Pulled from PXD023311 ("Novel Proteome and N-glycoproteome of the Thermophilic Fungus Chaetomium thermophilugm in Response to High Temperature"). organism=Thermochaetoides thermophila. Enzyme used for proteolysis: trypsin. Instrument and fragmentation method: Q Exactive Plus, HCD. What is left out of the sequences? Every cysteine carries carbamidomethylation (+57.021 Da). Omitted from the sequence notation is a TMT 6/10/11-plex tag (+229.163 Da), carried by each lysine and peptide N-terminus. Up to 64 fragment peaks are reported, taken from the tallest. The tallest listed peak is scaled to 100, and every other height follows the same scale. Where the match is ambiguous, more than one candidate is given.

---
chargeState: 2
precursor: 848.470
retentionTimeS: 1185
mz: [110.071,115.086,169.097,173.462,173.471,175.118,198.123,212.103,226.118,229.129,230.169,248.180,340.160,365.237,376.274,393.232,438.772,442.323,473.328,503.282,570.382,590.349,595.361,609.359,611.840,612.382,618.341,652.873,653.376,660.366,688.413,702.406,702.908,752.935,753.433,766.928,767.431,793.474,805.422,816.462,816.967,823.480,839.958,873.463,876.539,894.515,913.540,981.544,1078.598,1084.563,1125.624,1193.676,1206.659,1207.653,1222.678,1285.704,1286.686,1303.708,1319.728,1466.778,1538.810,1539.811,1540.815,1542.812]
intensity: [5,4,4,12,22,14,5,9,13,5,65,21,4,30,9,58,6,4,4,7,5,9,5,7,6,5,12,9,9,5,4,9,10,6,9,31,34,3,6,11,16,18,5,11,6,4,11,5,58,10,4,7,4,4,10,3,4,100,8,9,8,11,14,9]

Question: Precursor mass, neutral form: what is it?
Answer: 1694.925 Da, where the mass equals 2 times (m/z − 1.00728).

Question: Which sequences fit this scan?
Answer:
1. YPQPSAPNPGALVR - high, 99%

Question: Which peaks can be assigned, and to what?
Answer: 175.118 y1+ | 612.382 y6+ | 823.480 y8+ | 894.515 y9+ | 981.544 y10+ | 1078.598 y11+ | 1206.659 y12+ | 1303.708 y13+ | 393.232 b1+ | 618.341 b3+ | 873.463 b6+ | 1084.563 b8+ | 595.361 y6-NH3+ | 1285.704 y13-H2O+ | 1286.686 y13-NH3+ | 365.237 a1+ | 590.349 a3+ | 839.958 prec-NH3++ | 169.097 int AP | 198.123 int PQ-CO | 212.103 int PN | 226.118 int PQ | 340.160 int NPGA | 230.169 tag ion | 1207.653 y12+ isotope

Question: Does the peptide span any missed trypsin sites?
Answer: No site was missed.

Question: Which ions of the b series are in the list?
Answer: b1, b3, b6 and b8.

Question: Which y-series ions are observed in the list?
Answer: y1, y6, y8, y9, y10, y11, y12 and y13.

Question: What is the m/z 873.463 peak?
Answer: The peak at m/z 873.463 is assigned to b6+, which represents the first 6 residues (YPQPSA), charge 1+.